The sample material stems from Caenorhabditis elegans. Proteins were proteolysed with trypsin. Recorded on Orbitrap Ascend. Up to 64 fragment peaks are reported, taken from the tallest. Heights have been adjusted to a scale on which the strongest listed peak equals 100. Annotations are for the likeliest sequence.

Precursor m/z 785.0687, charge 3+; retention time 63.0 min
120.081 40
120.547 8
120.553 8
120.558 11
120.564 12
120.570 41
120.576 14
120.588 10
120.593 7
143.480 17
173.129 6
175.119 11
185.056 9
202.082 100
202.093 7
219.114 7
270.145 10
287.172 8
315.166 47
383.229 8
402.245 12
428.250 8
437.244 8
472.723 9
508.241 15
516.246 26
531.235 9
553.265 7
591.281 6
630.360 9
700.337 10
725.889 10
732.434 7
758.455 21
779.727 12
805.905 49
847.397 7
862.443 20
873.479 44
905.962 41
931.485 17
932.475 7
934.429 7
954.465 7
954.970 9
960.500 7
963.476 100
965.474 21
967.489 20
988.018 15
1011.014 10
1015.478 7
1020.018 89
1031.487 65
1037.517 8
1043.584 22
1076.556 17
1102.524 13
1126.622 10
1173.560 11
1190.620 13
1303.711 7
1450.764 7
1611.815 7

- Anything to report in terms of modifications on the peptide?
  Yes. Modification list: carbamidomethylation on C8, oxidation on M11 and deamidation on N14.

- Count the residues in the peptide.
  Number of residues: 20.

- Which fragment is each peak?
  175.119 = y1 +R | 402.245 = y3 +NI | 630.360 = y5 +LD | 758.455 = y6 +K | 873.479 = y7 +N(+0.98) | 437.244 = y7++ | 1043.584 = y9 +GI | 1190.620 = y10 +M(+15.99) | 1303.711 = y11 +I | 1450.764 = y12 +F | 725.889 = y12++ | 805.905 = y13++ +C(+57.02) | 862.443 = y14++ +I | 905.962 = y15++ +S | 963.476 = y16++ +D | 1020.018 = y17++ +L | 1076.556 = y18++ +I | 202.082 = b2 +SN | 315.166 = b3 +I | 428.250 = b4 +L | 1126.622 = y10-CH4SO | 954.465 = y16-H2O++ | 954.970 = y16-NH3++ | 988.018 = y17-CH4SO++ | 1011.014 = y17-H2O++ | 185.056 = b2-NH3 | 287.172 = a3 | 120.081 = Imm-F

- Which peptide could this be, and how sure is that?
  SNILDSIC(+57.02)FIM(+15.99)GIN(+0.98)KLDNIR (near certain, 99%)

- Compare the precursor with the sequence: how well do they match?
  Referenced to the computed m/z of 785.0679, the error is +1.1 ppm.